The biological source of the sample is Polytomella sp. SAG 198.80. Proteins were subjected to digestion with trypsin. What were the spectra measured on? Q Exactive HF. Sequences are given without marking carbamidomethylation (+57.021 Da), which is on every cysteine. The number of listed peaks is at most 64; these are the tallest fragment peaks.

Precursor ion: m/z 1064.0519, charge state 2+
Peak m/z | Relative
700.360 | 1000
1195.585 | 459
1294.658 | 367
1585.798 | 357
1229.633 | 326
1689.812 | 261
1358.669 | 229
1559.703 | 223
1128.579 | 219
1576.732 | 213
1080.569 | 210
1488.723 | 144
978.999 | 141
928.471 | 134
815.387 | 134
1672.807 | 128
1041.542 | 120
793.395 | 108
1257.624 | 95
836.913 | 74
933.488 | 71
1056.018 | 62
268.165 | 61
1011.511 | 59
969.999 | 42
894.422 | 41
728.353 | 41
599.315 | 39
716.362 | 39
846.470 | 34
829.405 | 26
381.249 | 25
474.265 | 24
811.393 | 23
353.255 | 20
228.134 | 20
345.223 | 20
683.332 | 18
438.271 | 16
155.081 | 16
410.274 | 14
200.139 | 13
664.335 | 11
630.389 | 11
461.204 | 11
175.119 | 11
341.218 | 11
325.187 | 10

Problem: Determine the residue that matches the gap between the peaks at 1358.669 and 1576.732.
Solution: gap=218.063; residue=tryptophan (W) with dioxidation; residue mass=218.069

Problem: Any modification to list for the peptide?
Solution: Yes, namely dioxidation on W7.

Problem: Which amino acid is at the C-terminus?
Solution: The residue is arginine (R).

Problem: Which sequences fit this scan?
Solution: GIPGLLW(+31.99)ETSLLDPEEGIR
Confidence in the match: probable

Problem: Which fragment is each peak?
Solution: 155.081 = internal PG, 175.119 = y1, 268.165 = b3, 325.187 = b4, 345.223 = y3, 381.249 = internal IPGL, 410.274 = a5, 438.271 = b5, 461.204 = internal LW(+31.99)E, 474.265 = y4, 599.315 = internal PGLLW(+31.99), 683.332 = y6-17, 700.360 = y6, 815.387 = y7, 836.913 = y14-17(2+), 928.471 = y8, 969.999 = y17-18(2+), 978.999 = y17(2+), 1041.542 = y9, 1128.579 = y10, 1229.633 = y11, 1358.669 = y12, 1559.703 = y13-17, 1576.732 = y13, 1672.807 = y14-17, 1689.812 = y14

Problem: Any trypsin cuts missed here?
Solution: No missed sites.

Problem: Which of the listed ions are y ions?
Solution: y1, y3, y4, y6, y7, y8, y9, y10, y11, y12, y13, y14 and y17.

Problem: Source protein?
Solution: Citrate synthase (PPAR00522_LOCUS15355, A0A6U0X887, Polytomella parva), residues 76 to 94.